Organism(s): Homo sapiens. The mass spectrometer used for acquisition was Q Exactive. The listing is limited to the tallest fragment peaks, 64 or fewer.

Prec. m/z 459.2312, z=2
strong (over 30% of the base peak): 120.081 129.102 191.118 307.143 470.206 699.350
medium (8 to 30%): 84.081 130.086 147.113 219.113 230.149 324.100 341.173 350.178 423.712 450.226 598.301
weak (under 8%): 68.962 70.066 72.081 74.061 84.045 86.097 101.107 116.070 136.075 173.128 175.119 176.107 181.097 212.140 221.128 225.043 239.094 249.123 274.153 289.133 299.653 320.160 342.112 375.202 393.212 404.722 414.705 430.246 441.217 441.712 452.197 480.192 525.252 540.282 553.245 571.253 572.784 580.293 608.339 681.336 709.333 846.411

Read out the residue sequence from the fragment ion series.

The precursor ion (m/z 459.2312, charge 2+) has a neutral mass of 916.448 Da.

The y ions, taken from the C-terminus, build up from water plus a proton (19.018):
y1 147.113: +128.095 = K
y2 307.143: +160.030 = C(+57.02)
y3 470.206: +163.063 = Y
y4 598.301: +128.095 = K
y5 699.350: +101.049 = T
y6 846.411: +147.061 = F
MH+ exceeds the last y ion by 71.04, corresponding to A

b ladder, read from the N-terminal end, beginning with a proton (1.007):
b2 219.113: +218.106 = possibly A + F
b3 320.160: +101.047 = T

Peptide match AFTKYC[Carbamidomethyl]K; calc. mass 916.448 Da.

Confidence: 99%
Peaks accounted for: [(147.11, "y1"), (307.14, "y2"), (470.21, "y3"), (598.30, "y4"), (299.65, "y4++"), (699.35, "y5"), (350.18, "y5++"), (846.41, "y6"), (423.71, "y6++"), (219.11, "b2"), (320.16, "b3"), (129.10, "y1-H2O"), (130.09, "y1-NH3"), (289.13, "y2-H2O"), (452.20, "y3-H2O"), (580.29, "y4-H2O"), (681.34, "y5-H2O"), (341.17, "y5-H2O++"), (414.71, "y6-H2O++"), (430.25, "b4-H2O"), (191.12, "a2"), (450.23, "parent-H2O++"), (212.14, "internal TK-H2O"), (221.13, "internal FT-CO"), (230.15, "internal TK"), (249.12, "internal FT"), (324.10, "internal YC[Carbamidomethyl]"), (375.20, "internal TKY-H2O"), (393.21, "internal TKY"), (540.28, "internal FTKY"), (553.25, "internal TKYC[Carbamidomethyl]"), (74.06, "imm(T)"), (84.08, "imm(K-NH3)"), (101.11, "imm(K)"), (120.08, "imm(F)"), (136.08, "imm(Y)")]